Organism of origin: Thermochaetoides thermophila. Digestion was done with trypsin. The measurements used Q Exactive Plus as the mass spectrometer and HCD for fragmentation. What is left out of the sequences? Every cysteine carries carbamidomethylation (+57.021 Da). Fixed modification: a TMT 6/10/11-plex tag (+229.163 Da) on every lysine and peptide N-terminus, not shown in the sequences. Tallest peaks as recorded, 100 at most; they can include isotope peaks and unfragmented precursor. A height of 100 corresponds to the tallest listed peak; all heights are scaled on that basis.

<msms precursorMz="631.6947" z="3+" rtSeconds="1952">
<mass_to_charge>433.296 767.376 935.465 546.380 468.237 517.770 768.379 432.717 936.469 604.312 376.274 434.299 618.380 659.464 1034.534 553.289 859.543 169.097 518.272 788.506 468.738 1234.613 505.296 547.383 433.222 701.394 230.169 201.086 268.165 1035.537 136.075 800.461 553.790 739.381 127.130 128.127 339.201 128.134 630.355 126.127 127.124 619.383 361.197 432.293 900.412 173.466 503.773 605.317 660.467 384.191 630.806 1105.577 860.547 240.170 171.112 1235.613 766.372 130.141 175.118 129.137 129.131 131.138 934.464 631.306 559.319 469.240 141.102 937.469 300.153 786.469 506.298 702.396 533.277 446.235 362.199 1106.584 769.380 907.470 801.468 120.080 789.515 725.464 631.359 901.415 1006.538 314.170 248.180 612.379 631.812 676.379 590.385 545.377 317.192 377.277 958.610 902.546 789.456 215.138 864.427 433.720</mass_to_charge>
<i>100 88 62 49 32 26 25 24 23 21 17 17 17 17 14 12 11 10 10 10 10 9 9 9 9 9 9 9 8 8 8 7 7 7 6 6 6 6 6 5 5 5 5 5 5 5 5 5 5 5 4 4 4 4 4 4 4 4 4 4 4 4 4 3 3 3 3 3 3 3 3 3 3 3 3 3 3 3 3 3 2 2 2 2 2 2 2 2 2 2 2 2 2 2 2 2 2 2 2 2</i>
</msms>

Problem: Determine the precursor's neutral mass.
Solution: 1892.062 Da, obtained as 3 × (m/z − 1.00728).

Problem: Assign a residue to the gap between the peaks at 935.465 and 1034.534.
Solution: Delta = 99.069; match: valine (V) (residue mass 99.068).

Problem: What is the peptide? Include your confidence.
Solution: DTSAYPAVAELLGK (prob. 99%)

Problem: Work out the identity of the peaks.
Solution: 126.127 (tag reporter); 127.124 (tag reporter); 127.130 (tag reporter); 128.127 (tag reporter); 128.134 (tag reporter); 129.131 (tag reporter); 129.137 (tag reporter); 130.141 (tag reporter); 131.138 (tag reporter); 136.075 (immonium Y); 141.102 (internal-PA-CO); 169.097 (internal-PA); 171.112 (internal-AV); 201.086 (internal-AE); 230.169 (whole tag); 268.165 (internal-PAV); 300.153 (internal-VAE); 314.170 (internal-AEL); 339.201 (internal-PAVA); 376.274 (y1); 377.277 (y1 13C); 433.296 (y2); 434.299 (y2 13C); 533.277 (b3); 546.380 (y3); 547.383 (y3 13C); 604.312 (b4); 605.317 (b4 13C); 659.464 (y4); 660.467 (y4 13C); 739.381 (a5); 767.376 (b5); 768.379 (b5 13C); 769.380 (b5 13C2); 788.506 (y5); 789.515 (y5 13C); 859.543 (y6); 860.547 (y6 13C); 864.427 (b6); 907.470 (a7); 935.465 (b7); 936.469 (b7 13C); 937.469 (b7 13C2); 958.610 (y7); 1006.538 (a8); 1034.534 (b8); 1035.537 (b8 13C); 1105.577 (b9); 1106.584 (b9 13C); 1234.613 (b10); 1235.613 (b10 13C)

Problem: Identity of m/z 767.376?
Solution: The identity of the m/z 767.376 peak is b5: the first 5 residues (DTSAY), charge 1+.

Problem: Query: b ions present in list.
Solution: b3, b4, b5, b6, b7, b8, b9 and b10.

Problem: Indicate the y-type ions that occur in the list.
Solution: y1, y2, y3, y4, y5, y6 and y7.